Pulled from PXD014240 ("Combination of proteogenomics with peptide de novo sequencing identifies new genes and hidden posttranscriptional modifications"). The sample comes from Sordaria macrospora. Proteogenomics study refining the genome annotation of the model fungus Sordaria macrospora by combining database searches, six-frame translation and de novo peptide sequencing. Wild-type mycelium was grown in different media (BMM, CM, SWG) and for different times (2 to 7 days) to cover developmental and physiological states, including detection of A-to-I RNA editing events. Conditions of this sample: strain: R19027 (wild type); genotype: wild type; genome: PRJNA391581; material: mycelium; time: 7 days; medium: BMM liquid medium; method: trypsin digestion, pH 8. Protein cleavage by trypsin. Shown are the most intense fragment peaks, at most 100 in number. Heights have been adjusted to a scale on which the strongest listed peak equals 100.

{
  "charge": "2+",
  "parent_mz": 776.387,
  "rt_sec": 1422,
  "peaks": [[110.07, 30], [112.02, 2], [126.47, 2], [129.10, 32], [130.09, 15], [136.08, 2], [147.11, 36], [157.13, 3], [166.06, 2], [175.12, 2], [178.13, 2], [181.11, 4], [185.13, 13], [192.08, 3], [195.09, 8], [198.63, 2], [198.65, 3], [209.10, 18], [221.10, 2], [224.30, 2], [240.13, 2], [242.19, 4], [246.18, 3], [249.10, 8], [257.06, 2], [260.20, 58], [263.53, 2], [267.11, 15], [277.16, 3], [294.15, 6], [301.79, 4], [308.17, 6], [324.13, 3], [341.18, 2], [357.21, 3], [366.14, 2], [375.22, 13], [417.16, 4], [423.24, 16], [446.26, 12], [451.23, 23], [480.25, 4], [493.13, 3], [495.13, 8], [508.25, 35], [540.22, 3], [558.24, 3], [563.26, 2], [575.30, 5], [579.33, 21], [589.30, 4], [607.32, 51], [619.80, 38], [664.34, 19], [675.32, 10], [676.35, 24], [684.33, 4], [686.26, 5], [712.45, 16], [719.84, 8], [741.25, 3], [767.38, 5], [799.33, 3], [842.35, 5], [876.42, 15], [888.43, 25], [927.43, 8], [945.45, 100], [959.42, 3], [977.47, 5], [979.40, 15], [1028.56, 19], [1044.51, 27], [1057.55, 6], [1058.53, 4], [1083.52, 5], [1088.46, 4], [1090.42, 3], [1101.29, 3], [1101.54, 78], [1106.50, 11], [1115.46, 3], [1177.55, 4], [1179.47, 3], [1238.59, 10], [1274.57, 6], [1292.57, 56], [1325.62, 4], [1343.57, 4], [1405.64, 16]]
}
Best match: LAEHGVGPDTEADLK
Posterior probability: 0.99
PTMs: none
Chemical formula: C66H106N18O25
Calculated monoisotopic mass: 1550.7577 Da
Intensity explained: 80%
Bonds covered: 13 of 14
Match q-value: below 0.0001
Protein match: DUF6604 domain-containing protein (SMACR_00693, A0A8S8ZWS8)
Position in protein: 136-150
Organism: Sordaria macrospora
Measured neutral mass: 1550.759 Da
Order taken from the database: P8-D9
Interpreted peaks:
147.11	y1
260.20	y2
375.22	y3
446.26	y4
575.30	y5
676.35	y6
888.43	y8
945.45	y9
1044.51	y10
1101.54	y11
1238.59	y12
619.80	y12(2+)
684.33	y13(2+)
719.84	y14(2+)
185.13	b2
451.23	b4
508.25	b5
607.32	b6
664.34	b7
876.42	b9
977.47	b10
1106.50	b11
1177.55	b12
1292.57	b13
1405.64	b14
129.10	y1-18
130.09	y1-17
242.19	y2-18
357.21	y3-18
927.43	y9-18
1083.52	y11-18
675.32	y13-18(2+)
589.30	b6-18
1274.57	b13-18
157.13	a2
423.24	a4
767.38	prec-18(2+)
195.09	HG internal
249.10	EH-18 internal
267.11	EH internal
294.15	HGV internal
324.13	EHG internal
417.16	DTEA internal
110.07	Imm-H